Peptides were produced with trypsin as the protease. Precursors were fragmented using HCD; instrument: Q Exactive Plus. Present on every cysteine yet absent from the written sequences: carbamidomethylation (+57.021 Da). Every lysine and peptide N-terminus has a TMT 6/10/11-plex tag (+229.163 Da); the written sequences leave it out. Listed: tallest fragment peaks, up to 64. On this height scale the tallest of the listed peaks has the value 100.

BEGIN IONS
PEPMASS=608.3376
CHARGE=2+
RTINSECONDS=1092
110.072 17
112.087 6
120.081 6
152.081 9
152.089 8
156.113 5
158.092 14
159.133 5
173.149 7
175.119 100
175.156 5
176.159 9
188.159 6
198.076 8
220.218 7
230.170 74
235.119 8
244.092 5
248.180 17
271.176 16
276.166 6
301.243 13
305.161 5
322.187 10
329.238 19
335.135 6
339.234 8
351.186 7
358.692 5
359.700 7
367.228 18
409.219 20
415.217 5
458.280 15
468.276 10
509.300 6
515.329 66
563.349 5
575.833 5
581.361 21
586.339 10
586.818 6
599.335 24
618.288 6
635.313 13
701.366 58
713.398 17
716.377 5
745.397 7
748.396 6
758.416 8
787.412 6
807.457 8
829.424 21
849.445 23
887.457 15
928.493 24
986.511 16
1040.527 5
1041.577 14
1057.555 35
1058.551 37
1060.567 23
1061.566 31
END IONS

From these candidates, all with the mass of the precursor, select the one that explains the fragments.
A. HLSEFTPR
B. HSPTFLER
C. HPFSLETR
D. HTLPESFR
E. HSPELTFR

D

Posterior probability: 0.99
Annotation: 110.072 [immonium H] | 112.087 [immonium R-NH3] | 120.081 [immonium F] | 158.092 [y1-NH3] | 175.119 [y1] | 230.170 [whole tag] | 305.161 [y2-NH3] | 322.187 [y2] | 339.234 [a1] | 367.228 [b1] | 409.219 [y3] | 468.276 [b2] | 563.349 [b3-H2O] | 581.361 [b3] | 599.335 [prec-H2O^2] | 618.288 [y5-NH3] | 635.313 [y5] | 748.396 [y6] | 807.457 [b5] | 849.445 [y7]
Probably co-isolated: VEQDQVIR, 2+, precursor 608.35. Ions: 458.280 [b2] | 515.329 [y4] | 586.339 [b3] | 701.366 [b4] | 758.416 [y6] | 829.424 [b5] | 887.457 [y7] | 928.493 [b6] | 1041.577 [b7]